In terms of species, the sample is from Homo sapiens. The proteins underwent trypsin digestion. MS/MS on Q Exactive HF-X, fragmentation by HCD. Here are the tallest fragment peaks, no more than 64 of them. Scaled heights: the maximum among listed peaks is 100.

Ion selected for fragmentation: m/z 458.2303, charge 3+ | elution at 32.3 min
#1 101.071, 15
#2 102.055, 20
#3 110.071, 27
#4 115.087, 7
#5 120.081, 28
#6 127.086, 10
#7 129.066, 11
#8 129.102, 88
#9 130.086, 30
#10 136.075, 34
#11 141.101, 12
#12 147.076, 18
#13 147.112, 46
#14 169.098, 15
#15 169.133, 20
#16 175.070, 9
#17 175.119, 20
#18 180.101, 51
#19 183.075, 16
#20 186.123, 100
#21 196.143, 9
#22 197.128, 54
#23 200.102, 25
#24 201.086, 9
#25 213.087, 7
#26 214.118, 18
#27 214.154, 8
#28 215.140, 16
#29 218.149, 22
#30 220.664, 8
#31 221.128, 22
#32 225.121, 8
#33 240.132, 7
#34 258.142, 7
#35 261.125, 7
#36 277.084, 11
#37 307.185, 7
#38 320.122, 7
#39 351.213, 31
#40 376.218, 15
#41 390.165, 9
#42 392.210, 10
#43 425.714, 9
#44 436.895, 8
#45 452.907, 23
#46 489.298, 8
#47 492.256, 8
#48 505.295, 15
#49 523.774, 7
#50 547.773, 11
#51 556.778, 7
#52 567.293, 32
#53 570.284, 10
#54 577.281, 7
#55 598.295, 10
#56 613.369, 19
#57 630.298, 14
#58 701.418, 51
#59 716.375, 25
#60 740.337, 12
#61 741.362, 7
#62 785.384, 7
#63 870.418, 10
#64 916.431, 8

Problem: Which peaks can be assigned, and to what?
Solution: 147.112 y1 +K; 376.218 y3 +TQ; 489.298 y4 +I; 870.418 y7 +EDH; 492.256 y8^2 +L; 556.778 y9^2 +E; 630.298 y10^2 +M[+15.9949]; 261.125 b2 +IM[+15.9949]; 390.165 b3 +E; 129.102 y1-18; 130.086 y1-17; 258.142 y2-17; 180.101 y3-17^2; 547.773 y9-18^2; 598.295 y10-64^2; 197.128 b2-64; 436.895 precursor-64^3; 101.071 Imm-Q; 102.055 Imm-E; 110.071 Imm-H

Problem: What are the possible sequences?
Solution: IM[+15.9949]ELEDHITQK, 0.99

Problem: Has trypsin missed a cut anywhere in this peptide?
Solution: No, none.

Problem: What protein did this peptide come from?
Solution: Golgin subfamily A member 4 (GOLGA4, Q13439), residues 1527 to 1537.

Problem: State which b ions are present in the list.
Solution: b2 and b3.